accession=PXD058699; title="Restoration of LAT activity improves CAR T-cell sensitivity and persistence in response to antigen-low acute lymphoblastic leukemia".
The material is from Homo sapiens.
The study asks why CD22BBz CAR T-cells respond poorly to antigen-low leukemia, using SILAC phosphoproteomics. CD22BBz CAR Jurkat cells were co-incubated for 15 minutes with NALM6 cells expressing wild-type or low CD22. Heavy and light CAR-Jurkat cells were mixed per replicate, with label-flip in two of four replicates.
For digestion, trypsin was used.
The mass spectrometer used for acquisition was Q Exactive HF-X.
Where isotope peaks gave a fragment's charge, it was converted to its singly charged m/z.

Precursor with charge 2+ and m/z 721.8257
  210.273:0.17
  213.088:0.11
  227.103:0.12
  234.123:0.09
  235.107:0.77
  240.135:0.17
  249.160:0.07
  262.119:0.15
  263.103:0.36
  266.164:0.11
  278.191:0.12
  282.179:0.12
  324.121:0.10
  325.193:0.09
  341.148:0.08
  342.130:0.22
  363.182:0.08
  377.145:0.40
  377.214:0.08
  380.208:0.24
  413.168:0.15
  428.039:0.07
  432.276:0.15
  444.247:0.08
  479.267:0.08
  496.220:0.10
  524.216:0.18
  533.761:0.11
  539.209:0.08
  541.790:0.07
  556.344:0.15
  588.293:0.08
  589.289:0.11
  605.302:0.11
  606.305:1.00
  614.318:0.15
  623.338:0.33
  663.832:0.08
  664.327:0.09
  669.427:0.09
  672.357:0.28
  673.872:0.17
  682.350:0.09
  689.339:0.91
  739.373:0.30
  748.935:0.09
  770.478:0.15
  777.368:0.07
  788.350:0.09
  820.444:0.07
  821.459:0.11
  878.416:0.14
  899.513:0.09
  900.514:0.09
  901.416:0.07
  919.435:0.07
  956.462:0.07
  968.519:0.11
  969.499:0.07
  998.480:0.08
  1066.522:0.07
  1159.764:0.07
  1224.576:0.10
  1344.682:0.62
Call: DFNFK[Label:2H(4)]T[Phospho]PENDK[Label:2H(4)], 99%
Chemical formula: C60H80[2H]8N15O24P; Share of listed intensity explained: 51%; Cleavages seen: 6 of 10; Species: Homo sapiens
Fragment matches:
  210.273:0.17 "unassigned"
  213.088:0.11 "unassigned"
  227.103:0.12 "internal PE"
  234.123:0.09 "internal FN-CO"
  235.107:0.77 "a2"
  240.135:0.17 "unassigned"
  249.160:0.07 "unassigned"
  262.119:0.15 "internal FN"
  263.103:0.36 "b2"
  266.164:0.11 "y2"
  278.191:0.12 "unassigned"
  282.179:0.12 "unassigned"
  324.121:0.10 "unassigned"
  325.193:0.09 "unassigned"
  341.148:0.08 "internal PEN"
  342.130:0.22 "unassigned"
  363.182:0.08 "y3-NH3"
  377.145:0.40 "b3"
  377.214:0.08 "unassigned"
  380.208:0.24 "y3"
  413.168:0.15 "unassigned"
  428.039:0.07 "unassigned"
  432.276:0.15 "unassigned"
  444.247:0.08 "unassigned"
  479.267:0.08 "unassigned"
  496.220:0.10 "a4"
  524.216:0.18 "b4"
  533.761:0.11 "y8^2"
  539.209:0.08 "unassigned"
  541.790:0.07 "y9-H3PO4^2"
  556.344:0.15 "unassigned"
  588.293:0.08 "y5-H2O"
  589.289:0.11 "unassigned"
  605.302:0.11 "unassigned"
  606.305:1.00 "y5"
  614.318:0.15 "unassigned"
  623.338:0.33 "unassigned"
  663.832:0.08 "unassigned"
  664.327:0.09 "unassigned"
  669.427:0.09 "unassigned"
  672.357:0.28 "unassigned"
  673.872:0.17 "unassigned"
  682.350:0.09 "unassigned"
  689.339:0.91 "y6-H3PO4"
  739.373:0.30 "b6-H3PO4"
  748.935:0.09 "unassigned"
  770.478:0.15 "unassigned"
  777.368:0.07 "unassigned"
  788.350:0.09 "unassigned"
  820.444:0.07 "unassigned"
  821.459:0.11 "y7-H3PO4"
  878.416:0.14 "unassigned"
  899.513:0.09 "unassigned"
  900.514:0.09 "unassigned"
  901.416:0.07 "y7-H2O"
  919.435:0.07 "y7"
  956.462:0.07 "unassigned"
  968.519:0.11 "y8-H3PO4"
  969.499:0.07 "unassigned"
  998.480:0.08 "unassigned"
  1066.522:0.07 "y8"
  1159.764:0.07 "unassigned"
  1224.576:0.10 "unassigned"
  1344.682:0.62 "unassigned"